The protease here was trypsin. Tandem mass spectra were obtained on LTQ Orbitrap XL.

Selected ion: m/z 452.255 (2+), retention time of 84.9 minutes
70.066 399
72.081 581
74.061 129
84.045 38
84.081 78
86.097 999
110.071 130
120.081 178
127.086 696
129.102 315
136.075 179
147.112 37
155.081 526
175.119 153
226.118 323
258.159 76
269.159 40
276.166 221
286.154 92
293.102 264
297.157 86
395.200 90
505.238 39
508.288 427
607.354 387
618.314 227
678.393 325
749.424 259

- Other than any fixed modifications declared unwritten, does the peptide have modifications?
  No, nothing to report.

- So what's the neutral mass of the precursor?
  Taking the proton mass 1.00728 off the m/z and then multiplying by 2 gives 902.495 Da.

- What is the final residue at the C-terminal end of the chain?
  R (arginine).

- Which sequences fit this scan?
  GPAAVLYGR [0.99]

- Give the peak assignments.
  70.07: immonium P, 72.08: immonium V, 86.10: immonium L/I, 127.09: a2, 136.08: immonium Y, 155.08: b2, 175.12: y1, 226.12: b3, 269.16: a4, 297.16: b4, 395.20: y3, 508.29: y4, 607.35: y5, 678.39: y6, 749.42: y7

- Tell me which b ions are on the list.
  b2, b3 and b4.

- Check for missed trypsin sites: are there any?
  None.

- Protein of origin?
  TonB-dependent receptor (PP_3612, Q88GV5), residues 147 to 155 (shared; other genes: 1).